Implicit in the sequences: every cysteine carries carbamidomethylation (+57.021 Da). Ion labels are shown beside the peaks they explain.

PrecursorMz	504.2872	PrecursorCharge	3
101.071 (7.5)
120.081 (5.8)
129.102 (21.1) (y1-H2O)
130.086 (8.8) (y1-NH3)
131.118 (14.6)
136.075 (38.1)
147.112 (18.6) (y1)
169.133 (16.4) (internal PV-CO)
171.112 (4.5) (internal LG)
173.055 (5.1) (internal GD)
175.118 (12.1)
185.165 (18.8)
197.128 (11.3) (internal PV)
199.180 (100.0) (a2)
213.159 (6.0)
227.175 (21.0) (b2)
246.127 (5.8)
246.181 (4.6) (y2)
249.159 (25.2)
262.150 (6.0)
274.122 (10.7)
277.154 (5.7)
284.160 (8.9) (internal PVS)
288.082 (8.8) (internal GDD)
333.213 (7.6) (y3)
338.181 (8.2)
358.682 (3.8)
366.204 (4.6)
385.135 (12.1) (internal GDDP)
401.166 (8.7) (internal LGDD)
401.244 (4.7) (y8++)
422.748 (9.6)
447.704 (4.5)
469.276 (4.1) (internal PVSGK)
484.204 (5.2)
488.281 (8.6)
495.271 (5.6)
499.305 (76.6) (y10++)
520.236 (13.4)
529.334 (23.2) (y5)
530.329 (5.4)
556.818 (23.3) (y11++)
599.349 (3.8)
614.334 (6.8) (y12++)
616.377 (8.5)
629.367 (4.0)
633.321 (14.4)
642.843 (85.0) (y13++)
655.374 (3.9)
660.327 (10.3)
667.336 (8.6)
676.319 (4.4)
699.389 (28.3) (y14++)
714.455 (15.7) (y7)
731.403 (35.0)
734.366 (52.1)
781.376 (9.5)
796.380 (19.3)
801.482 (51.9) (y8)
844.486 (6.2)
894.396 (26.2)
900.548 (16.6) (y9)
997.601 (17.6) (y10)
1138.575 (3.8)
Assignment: ILGDDPVSGKPVSVK
Confidence in the match: 50%
Runners-up: LLGDDPVSGKPVSVK - 50%
I/L variants: identical fragment masses.
Observed mass: 1509.840 Da

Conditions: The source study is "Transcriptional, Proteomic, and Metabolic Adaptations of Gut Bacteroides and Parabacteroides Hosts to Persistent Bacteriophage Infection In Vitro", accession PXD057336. Proteolysis: trypsin. Mass spectrometer Orbitrap Exploris 480, fragmentation HCD.